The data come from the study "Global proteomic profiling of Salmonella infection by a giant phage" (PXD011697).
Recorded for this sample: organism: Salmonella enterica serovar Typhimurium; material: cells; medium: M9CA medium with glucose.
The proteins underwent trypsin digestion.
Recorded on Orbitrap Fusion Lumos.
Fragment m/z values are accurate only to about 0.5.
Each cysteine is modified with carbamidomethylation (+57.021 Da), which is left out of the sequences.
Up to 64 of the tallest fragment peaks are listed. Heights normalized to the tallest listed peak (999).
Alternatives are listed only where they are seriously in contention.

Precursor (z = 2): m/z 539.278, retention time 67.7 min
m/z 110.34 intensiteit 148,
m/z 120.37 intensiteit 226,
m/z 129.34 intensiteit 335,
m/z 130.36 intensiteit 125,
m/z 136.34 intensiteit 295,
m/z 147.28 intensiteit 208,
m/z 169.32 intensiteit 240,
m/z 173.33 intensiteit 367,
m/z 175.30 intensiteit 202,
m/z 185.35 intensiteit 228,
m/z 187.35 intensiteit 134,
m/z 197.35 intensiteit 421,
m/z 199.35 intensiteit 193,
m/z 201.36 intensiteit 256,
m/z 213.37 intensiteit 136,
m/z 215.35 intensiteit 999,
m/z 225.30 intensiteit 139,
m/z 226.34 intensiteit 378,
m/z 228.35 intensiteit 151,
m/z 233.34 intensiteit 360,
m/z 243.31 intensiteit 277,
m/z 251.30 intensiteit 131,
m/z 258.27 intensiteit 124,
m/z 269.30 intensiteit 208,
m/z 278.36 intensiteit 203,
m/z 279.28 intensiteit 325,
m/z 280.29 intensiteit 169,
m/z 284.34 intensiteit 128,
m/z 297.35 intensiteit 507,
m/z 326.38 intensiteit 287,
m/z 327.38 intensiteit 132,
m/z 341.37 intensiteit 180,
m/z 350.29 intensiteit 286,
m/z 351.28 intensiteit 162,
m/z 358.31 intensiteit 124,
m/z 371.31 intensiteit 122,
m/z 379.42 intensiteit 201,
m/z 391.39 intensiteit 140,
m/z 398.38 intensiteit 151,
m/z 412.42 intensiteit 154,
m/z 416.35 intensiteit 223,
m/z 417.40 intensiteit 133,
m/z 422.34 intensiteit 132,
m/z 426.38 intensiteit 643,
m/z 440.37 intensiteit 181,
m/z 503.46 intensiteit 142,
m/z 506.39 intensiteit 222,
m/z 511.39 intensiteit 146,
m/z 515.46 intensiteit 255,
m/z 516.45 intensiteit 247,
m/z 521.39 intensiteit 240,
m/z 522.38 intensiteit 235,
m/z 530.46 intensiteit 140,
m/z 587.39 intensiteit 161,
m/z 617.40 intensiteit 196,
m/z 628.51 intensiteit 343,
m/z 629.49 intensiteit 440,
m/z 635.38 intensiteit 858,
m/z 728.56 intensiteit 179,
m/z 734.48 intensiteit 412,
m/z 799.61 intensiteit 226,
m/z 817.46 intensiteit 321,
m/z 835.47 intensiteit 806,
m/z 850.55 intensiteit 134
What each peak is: 147.28 -> y1 | 215.35 -> a2 | 225.30 -> b2-18 | 243.31 -> b2 | 278.36 -> y2 | 326.38 -> b3-18 | 391.39 -> y3 | 506.39 -> y4 | 530.46 -> prec-18(2+) | 617.40 -> y5-18 | 635.38 -> y5 | 734.48 -> y6 | 835.47 -> y7
Proposed sequence: EITVEDLMK [secure]
Formula: C46H80N10O17S; Theoretical neutral mass: 1076.5424 Da; Share of listed intensity explained: 30%; Order not shown by the fragments: E1-I2